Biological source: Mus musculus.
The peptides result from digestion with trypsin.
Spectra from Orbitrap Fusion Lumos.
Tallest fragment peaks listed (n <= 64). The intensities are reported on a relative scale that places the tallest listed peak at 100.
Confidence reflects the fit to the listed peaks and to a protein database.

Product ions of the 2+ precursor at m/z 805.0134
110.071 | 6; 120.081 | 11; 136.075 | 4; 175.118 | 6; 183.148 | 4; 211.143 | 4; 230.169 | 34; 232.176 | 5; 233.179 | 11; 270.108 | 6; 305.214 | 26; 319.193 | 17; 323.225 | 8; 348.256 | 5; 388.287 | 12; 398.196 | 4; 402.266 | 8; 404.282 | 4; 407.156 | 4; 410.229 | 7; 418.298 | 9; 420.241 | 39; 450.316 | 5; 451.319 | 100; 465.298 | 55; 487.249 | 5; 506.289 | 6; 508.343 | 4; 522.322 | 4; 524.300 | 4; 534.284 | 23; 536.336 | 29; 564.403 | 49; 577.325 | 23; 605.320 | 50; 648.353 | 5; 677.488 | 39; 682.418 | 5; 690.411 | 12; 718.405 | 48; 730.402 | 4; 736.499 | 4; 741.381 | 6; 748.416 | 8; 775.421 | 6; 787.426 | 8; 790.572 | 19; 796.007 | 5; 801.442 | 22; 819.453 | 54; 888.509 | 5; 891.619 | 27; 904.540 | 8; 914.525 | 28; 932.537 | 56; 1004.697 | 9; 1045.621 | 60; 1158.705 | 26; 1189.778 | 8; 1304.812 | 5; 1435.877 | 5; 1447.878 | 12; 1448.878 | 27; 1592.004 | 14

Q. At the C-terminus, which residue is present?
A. It is lysine (K).

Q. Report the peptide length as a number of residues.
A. Length: 9 residues.

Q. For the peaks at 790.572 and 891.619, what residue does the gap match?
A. The observed gap, 101.047, agrees with the residue mass of threonine (T), 101.048.

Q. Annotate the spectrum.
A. 451.319 [y1] | 564.403 [y2] | 677.488 [y3] | 790.572 [y4] | 891.619 [y5] | 1004.697 [y6] | 1189.778 [y8] | 420.241 [b1] | 534.284 [b2] | 605.320 [b3] | 718.405 [b4] | 819.453 [b5] | 932.537 [b6] | 1045.621 [b7] | 1158.705 [b8] | 801.442 [b5-H2O] | 914.525 [b6-H2O] | 506.289 [a2] | 577.325 [a3] | 690.411 [a4] | 904.540 [a6] | 796.007 [precursor-H2O 2+] | 305.214 [tag ion]

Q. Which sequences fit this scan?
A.
  [+304.2071]-DNALTLLIK[+304.2071] [very strong, 99%]

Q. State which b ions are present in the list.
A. b1, b2, b3, b4, b5, b6, b7 and b8.

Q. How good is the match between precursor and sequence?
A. The calculated m/z equals 805.0126; accordingly, the error equals +0.9 ppm.